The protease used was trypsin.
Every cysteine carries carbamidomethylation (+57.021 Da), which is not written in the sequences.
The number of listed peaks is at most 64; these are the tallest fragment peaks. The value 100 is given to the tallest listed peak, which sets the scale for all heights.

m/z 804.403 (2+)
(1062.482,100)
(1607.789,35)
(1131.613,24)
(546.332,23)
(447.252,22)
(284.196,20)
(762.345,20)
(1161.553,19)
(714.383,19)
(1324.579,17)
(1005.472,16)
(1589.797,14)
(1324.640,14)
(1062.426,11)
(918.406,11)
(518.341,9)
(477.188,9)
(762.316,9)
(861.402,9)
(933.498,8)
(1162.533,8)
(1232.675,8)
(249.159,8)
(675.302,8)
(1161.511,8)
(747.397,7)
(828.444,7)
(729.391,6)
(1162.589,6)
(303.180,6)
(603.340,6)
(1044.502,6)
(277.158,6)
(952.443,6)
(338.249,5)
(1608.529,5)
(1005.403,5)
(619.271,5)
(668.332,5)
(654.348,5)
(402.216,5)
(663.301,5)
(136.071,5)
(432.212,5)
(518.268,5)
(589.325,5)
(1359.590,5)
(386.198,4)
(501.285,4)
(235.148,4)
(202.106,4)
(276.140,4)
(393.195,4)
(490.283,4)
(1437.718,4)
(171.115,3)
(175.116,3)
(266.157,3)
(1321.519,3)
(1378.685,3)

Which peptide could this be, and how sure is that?
GILYVGSGVSGGEEGAR
Confidence in the match: very high, 99%

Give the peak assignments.
b_2: 171.12
y_1: 175.12
b_3: 284.20
y_3: 303.18
y_4: 432.21
b_4: 447.25
b_5: 546.33
b_6: 603.34
y_7: 675.30
b_8-H2O: 729.39
b_8: 747.40
y_8: 762.35
y_9: 861.40
b_10: 933.50
y_11: 1005.47
y_12: 1062.48
y_13: 1161.55
y_15: 1437.72

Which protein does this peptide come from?
6-phosphogluconate dehydrogenase, decarboxylating (D915_006097, A0A4E0R825), residues 120 to 136.

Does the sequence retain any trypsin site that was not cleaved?
Count: 0.